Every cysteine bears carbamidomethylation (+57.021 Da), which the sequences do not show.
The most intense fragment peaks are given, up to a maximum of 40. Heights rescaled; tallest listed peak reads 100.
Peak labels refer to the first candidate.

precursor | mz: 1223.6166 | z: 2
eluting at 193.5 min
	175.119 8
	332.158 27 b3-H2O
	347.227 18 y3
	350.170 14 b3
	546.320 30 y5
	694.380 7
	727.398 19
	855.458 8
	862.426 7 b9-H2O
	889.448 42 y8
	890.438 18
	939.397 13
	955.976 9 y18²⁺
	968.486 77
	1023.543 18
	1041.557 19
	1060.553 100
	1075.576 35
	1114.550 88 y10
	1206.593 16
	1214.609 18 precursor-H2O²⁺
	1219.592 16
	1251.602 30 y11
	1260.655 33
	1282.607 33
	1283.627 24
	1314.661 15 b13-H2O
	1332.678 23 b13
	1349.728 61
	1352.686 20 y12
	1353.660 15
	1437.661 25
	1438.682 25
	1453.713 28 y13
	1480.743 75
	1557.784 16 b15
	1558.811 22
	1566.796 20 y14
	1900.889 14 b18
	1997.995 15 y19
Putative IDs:
  VSYVSGSSLLTTHPQPMDQASLK [secure]
Chemical formula: C106H172N28O36S; Cleavages seen: 11 of 22; From protein: Integrator complex subunit 9 (INTS9, Q9NV88); Position in protein: 234-256; Protein's organism: Homo sapiens; Observed mass: 2445.219 Da

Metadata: The sample under study is from Homo sapiens. Recorded for this sample: strain: K562; treatment: none (nuclear proteome); extract: nuclear extract, FASP digest; method: label-free, SAX fractionation; fraction: SAX pH 11. Peptides were produced with trypsin as the protease. Fragmentation = HCD.